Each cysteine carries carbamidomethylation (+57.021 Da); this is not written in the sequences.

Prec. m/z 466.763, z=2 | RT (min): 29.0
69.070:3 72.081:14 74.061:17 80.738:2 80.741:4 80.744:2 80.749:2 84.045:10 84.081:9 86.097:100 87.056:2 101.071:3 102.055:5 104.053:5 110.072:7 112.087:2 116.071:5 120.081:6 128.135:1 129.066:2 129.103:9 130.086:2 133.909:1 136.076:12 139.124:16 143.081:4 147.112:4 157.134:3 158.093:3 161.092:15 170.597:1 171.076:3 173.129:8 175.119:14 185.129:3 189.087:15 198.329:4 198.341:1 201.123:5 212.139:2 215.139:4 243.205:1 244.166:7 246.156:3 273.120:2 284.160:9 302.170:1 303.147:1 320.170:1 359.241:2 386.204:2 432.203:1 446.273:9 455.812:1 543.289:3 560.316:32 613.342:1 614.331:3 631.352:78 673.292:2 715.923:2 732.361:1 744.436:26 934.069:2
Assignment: TSIANSIAR (confidence 99%)
Modified residues: none | Chemical formula: C38H69N13O14 | Explained intensity: 69% | Cleavages seen: 7 of 8 | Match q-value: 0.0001 | Order not shown by the fragments: T1-S2
Fragment matches: {"a1": 74.061, "L/I immonium": 86.097, "N immonium": 87.056, "R-NH3 immonium": 112.087, "internal-IA-CO": 157.134, "y1-NH3": 158.093, "a2": 161.092, "b2-H2O": 171.076, "internal-SI-CO": 173.129, "y1": 175.119, "internal-IA": 185.129, "b2": 189.087, "internal-SI": 201.123, "y2": 246.156, "internal-ANS": 273.120, "b3-H2O": 284.160, "b3": 302.170, "y3": 359.241, "internal-SIAN": 386.204, "y4": 446.273, "y5-NH3": 543.289, "y5": 560.316, "y6-H2O": 613.342, "y6-NH3": 614.331, "y6": 631.352, "y7": 744.436}

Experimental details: The origin of the sample is Schistosoma mansoni. Experimental condition: material: esophageal fragment; time: adult, 45 days after mouse infection. Digest: trypsin.